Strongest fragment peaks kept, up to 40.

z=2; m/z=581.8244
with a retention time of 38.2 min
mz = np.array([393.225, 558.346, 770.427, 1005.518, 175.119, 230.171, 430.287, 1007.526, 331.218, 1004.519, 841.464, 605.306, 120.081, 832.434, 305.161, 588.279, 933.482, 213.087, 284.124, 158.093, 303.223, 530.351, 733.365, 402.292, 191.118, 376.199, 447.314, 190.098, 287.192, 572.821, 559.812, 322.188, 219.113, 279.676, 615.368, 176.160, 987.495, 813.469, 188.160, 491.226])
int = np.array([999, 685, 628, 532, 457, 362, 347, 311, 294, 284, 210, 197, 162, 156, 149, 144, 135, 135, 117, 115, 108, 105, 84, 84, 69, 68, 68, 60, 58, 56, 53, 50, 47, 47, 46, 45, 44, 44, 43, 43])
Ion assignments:
175.119: y(1) +R
322.188: y(2) +F
393.225: y(3) +A
605.306: y(5) +PD
733.365: y(6) +Q
832.434: y(7) +V
331.218: b(1) +[TMT6plex]-T
430.287: b(2) +V
558.346: b(3) +Q
770.427: b(5) +PD
841.464: b(6) +A
158.093: y(1)-17
305.161: y(2)-17
376.199: y(3)-17
491.226: y(4)-17
588.279: y(5)-17
303.223: a(1)
402.292: a(2)
530.351: a(3)
813.469: a(6)
572.821: precursor-18(2+)
191.118: internal AF-28
213.087: internal PD
219.113: internal AF
284.124: internal PDA
120.081: F immonium
230.171: cleaved tag
Match: [TMT6plex]-TVQPDAFR 99%
Chemical formula: C49[13C]4H84N13[15N]O15
Calculated mass: 1161.6345 Da
Explained intensity: 77%
Cleavages seen: 6 of 7
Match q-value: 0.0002
Residues the ladder does not order: P4-D5

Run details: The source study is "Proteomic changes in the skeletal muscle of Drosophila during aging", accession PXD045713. Source species: Drosophila melanogaster. Proteolytic enzyme: trypsin. Measured on Orbitrap Fusion (HCD).